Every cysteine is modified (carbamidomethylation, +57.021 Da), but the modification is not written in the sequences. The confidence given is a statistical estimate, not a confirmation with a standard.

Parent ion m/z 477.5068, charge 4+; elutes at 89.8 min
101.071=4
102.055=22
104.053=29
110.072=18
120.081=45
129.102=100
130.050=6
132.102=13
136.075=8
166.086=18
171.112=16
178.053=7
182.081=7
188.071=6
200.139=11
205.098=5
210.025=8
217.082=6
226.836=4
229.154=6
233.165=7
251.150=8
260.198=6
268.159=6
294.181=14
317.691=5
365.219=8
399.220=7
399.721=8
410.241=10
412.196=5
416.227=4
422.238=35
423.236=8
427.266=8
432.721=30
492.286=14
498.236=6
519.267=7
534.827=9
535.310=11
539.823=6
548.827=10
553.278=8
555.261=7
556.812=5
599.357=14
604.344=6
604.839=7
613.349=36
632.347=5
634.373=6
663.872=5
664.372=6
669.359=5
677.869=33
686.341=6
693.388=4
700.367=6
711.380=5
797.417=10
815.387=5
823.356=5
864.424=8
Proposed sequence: KGLQIGTRELEEMGAKF
Reliability: 99%
Calculated monoisotopic mass: 1905.9982 Da | Error: -0.1 ppm | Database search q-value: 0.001 | Measured neutral mass: 1905.998 Da | Stretches of unproven order: K1-Q4, I5-E9
Peak assignments: 166.09 y1; 294.18 y2; 365.22 y3; 422.24 y4; 553.28 y5; 427.27 b4; 492.29 b9^2; 548.83 b10^2; 613.35 b11^2; 677.87 b12^2; 410.24 b4-NH3; 539.82 b10-H2O^2; 604.34 b11-H2O^2; 604.84 b11-NH3^2; 669.36 b12-NH3^2; 101.07 imm(Q); 102.06 imm(E); 104.05 imm(M); 120.08 imm(F)

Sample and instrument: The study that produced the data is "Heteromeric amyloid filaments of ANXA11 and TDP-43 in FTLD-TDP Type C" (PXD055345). Source species: Homo sapiens. Sample details: material: prefrontal cortex, sarkosyl-insoluble filament extract; clinical group: FTLD-TDP type C; extract: sarkosyl-insoluble, chymotrypsin digest; fraction: 1. The protease used was chymotrypsin. The measurements used Q Exactive Plus as the mass spectrometer and HCD for fragmentation.